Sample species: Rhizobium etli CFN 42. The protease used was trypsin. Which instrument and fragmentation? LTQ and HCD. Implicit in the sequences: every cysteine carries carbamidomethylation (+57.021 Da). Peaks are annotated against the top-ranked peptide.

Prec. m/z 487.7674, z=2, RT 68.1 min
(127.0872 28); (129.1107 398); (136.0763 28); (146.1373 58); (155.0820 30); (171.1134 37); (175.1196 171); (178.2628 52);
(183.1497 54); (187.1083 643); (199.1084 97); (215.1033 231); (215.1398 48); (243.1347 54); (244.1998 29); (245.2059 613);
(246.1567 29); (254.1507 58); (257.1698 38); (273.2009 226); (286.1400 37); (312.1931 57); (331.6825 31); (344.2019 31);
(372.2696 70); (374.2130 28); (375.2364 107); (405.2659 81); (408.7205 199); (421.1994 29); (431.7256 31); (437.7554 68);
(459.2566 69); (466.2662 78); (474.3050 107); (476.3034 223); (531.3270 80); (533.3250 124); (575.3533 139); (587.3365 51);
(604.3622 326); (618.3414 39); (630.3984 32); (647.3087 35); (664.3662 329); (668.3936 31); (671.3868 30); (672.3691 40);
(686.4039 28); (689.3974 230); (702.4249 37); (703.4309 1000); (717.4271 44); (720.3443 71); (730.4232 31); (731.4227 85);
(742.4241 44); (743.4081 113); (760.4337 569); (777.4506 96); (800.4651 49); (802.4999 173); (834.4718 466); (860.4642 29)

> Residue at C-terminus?
Arginine [R].

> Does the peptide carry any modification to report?
Nope.

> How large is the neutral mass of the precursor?
A neutral mass of 973.520 Da follows from (m/z − 1.00728) × 2.

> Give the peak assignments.
175.1196 y1 +R; 375.2364 y3 +SL; 474.3050 y4 +V; 575.3533 y5 +T; 689.3974 y6 +N; 760.4337 y7 +A; 215.1033 b2 +DV; 286.1400 b3 +A; 671.3868 y6-18; 672.3691 y6-17; 742.4241 y7-18; 743.4081 y7-17; 187.1083 a2

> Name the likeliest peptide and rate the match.
DVANTVSLR (firm, 99%)

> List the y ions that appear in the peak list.
y1, y3, y4, y5, y6 and y7.